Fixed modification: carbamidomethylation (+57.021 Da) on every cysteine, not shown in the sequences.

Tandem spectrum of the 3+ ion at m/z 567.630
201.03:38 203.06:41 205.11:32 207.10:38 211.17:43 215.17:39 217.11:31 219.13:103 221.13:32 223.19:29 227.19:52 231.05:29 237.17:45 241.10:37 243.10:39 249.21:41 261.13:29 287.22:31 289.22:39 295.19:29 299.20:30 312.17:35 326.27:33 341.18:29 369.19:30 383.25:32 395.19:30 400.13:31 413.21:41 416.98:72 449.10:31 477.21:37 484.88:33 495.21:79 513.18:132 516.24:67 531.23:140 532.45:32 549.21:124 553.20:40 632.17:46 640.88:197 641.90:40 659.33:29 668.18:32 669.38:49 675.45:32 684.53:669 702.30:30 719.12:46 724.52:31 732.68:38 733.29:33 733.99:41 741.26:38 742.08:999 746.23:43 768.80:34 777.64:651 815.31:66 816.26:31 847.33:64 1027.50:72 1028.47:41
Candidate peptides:
1. FAN[+0.9840]SPRPDLWVLER 98%
Modifications: deamidation on N3; Calculated mass: 1699.8682 Da; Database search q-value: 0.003; Neutral mass: 1699.868 Da; Residues whose order the peaks leave open: P5-R6, P7-D8, V11-R14
Fragment annotation: 516.24 is y(4); 702.30 is y(5) +W; 815.31 is y(6) +L; 1027.50 is y(8) +PD; 640.88 is y(10)^2 +PR; 684.53 is y(11)^2 +S; 742.08 is y(12)^2 +N[+0.9840]; 777.64 is y(13)^2 +A; 219.13 is b(2) +FA; 816.26 is y(6)+i; 1028.47 is y(8)+i

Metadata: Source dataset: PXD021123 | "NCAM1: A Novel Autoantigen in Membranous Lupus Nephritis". The sample originates from Homo sapiens. The proteins underwent trypsin digestion. Analysis was carried out on Orbitrap Fusion Lumos. Fragment tolerance: 0.5 m/z.